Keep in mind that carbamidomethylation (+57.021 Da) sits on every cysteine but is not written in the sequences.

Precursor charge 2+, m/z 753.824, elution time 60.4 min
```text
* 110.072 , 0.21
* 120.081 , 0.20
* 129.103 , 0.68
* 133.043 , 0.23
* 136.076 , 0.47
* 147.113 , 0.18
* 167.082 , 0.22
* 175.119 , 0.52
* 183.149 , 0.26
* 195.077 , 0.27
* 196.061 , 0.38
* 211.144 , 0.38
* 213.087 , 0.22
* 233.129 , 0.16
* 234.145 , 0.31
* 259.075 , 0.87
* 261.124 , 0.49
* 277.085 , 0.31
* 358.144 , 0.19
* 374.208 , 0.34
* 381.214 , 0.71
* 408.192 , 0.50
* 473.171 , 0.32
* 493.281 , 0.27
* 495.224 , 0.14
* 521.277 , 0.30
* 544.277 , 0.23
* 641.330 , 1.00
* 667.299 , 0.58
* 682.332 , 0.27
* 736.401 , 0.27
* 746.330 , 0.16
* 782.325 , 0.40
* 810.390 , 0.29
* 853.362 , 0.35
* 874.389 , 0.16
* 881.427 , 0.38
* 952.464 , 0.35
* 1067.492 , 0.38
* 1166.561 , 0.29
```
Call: EM(+15.99)VDAAQFYM(+15.99)NR (90%)
Modified residues: oxidation on M2 and oxidation on M10
Chemical formula: C63H95N17O22S2
Intensity explained: 38%
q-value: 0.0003
Precursor neutral mass: 1505.633 Da
Residues the ladder does not order: E1-M2, V3-A6, F8-N11
Interpreted peaks:
```text
* 110.072 , 0.21 <unassigned>
* 120.081 , 0.20 <Imm-F>
* 129.103 , 0.68 <unassigned>
* 133.043 , 0.23 <unassigned>
* 136.076 , 0.47 <Imm-Y>
* 147.113 , 0.18 <unassigned>
* 167.082 , 0.22 <unassigned>
* 175.119 , 0.52 <y1>
* 183.149 , 0.26 <unassigned>
* 195.077 , 0.27 <unassigned>
* 196.061 , 0.38 <unassigned>
* 211.144 , 0.38 <unassigned>
* 213.087 , 0.22 <b2-CH4SO>
* 233.129 , 0.16 <unassigned>
* 234.145 , 0.31 <unassigned>
* 259.075 , 0.87 <b2-H2O>
* 261.124 , 0.49 <unassigned>
* 277.085 , 0.31 <b2>
* 358.144 , 0.19 <b3-H2O>
* 374.208 , 0.34 <unassigned>
* 381.214 , 0.71 <unassigned>
* 408.192 , 0.50 <unassigned>
* 473.171 , 0.32 <b4-H2O>
* 493.281 , 0.27 <unassigned>
* 495.224 , 0.14 <unassigned>
* 521.277 , 0.30 <unassigned>
* 544.277 , 0.23 <unassigned>
* 641.330 , 1.00 <unassigned>
* 667.299 , 0.58 <unassigned>
* 682.332 , 0.27 <y5-CH4SO>
* 736.401 , 0.27 <unassigned>
* 746.330 , 0.16 <y5>
* 782.325 , 0.40 <unassigned>
* 810.390 , 0.29 <y6-CH4SO>
* 853.362 , 0.35 <unassigned>
* 874.389 , 0.16 <y6>
* 881.427 , 0.38 <y7-CH4SO>
* 952.464 , 0.35 <y8-CH4SO>
* 1067.492 , 0.38 <y9-CH4SO>
* 1166.561 , 0.29 <y10-CH4SO>
```

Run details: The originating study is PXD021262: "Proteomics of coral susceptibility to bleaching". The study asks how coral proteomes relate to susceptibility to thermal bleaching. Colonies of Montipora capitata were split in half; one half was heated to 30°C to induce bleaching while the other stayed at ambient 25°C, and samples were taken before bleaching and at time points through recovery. Sample conditions: organism: Montipora capitata; material: coral tissue and skeletal matrix. Peptides were generated by digestion with trypsin. The mass spectrometer used was Q Exactive, with HCD as the fragmentation method.